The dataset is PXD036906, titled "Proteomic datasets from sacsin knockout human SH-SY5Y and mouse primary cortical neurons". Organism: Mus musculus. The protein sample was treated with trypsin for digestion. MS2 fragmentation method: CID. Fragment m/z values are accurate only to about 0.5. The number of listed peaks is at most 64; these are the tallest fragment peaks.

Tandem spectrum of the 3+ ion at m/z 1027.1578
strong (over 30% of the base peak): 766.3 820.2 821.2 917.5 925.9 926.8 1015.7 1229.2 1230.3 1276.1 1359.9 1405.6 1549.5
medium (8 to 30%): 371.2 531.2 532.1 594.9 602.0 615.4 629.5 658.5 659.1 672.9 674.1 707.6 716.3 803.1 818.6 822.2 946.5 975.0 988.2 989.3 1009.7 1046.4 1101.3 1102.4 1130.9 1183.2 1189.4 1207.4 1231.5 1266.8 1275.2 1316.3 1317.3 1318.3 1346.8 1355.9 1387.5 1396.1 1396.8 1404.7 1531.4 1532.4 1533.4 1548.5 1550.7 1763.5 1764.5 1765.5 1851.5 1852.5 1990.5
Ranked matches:
1) (+229.16)-DEQAFPALSSSSVSQSPSQNSNAC(+57.02)VPR, probability 99%
PTMs: a TMT 6/10/11-plex tag on the N-terminus and carbamidomethylation on C24; Calculated mass: 3078.4515 Da; Precursor error: +0.0 ppm; Share of listed intensity explained: 44%; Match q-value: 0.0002; From protein: OTU domain-containing protein 4 (Otud4, B2RRE7); Protein positions: 465-491; Observed mass: 3078.452 Da; Residues whose order the peaks leave open: D1-F5, P6-A7, S10-V13, P17-N20, N22-A23, P26-R27
Peaks accounted for: 371.2 (y3), 531.2 (y4), 602.0 (y5 or b3), 716.3 (y6), 766.3 (y14^2+), 803.1 (y7), 818.6 (b14^2+), 820.2 (b5), 821.2 (b5 13C), 917.5 (y8 or b6), 925.9 (b16^2+), 946.5 (y18^2+), 988.2 (b7), 1046.4 (y20^2+), 1101.3 (b8), 1229.2 (y11), 1230.3 (b22-18^2+ or y24-18^2+), 1275.2 (b23^2+), 1316.3 (y12), 1404.7 (b25^2+), 1531.4 (y14), 1532.4 (y14 13C), 1548.5 (b13), 1763.5 (b15), 1764.5 (b15 13C)